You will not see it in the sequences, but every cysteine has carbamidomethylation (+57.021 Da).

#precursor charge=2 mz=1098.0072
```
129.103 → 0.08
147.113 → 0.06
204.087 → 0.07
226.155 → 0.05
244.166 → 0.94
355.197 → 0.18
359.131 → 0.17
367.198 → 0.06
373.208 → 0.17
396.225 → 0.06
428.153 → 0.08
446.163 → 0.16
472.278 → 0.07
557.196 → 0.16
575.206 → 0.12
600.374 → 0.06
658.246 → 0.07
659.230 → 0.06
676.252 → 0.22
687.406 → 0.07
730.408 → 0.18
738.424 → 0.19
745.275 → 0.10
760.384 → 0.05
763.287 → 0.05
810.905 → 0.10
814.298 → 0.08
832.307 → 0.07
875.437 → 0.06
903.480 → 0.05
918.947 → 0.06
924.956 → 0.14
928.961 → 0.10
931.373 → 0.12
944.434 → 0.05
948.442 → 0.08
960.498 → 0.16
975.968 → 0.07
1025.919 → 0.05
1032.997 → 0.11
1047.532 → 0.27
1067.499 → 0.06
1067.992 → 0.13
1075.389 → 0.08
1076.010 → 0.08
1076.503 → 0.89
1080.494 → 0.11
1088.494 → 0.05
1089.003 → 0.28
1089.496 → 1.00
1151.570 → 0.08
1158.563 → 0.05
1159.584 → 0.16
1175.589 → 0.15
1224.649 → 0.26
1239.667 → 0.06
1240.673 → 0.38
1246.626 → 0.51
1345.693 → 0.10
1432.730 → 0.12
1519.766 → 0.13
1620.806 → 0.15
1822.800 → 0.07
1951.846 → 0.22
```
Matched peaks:
147.113  y1
244.166  y2
373.208  y3
472.278  y4
600.374  y5
687.406  y6
903.480  y8
960.498  y9
1047.532  y10
1175.589  y11
1246.626  y12
1345.693  y13
1432.730  y14
1519.766  y15
760.384  y15²⁺
1620.806  y16
810.905  y16²⁺
875.437  y17²⁺
918.947  y18²⁺
676.252  b6
763.287  b7
1822.800  b18
1951.846  b19
129.103  y1-H2O
226.155  y2-H2O
355.197  y3-H2O
1158.563  y11-NH3
745.275  b7-H2O
832.307  b8-H2O
931.373  b9-H2O
1089.003  parent-H2O²⁺
1089.496  parent-NH3²⁺
Best match: [+42.0106]-SNDSETSSVAQSGSESKVEPK
Conf.: 90%
Mods: acetylation on the N-terminus | Formula: C87H143N25O41 | Theoretical neutral mass: 2193.9873 Da | Precursor error: +5.7 ppm | Residues whose order the peaks leave open: S1-D3, S14-E15

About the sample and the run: Taxon: Homo sapiens. Conditions of this sample: material: cells; strain: 143B.TK- and its rho0 derivative (mixed); method: SILAC labelling, Q Exactive; silac mix: rho0 cells versus parental 143B.TK- cells. Proteolytic enzyme: trypsin. MS2 fragmentation method: HCD.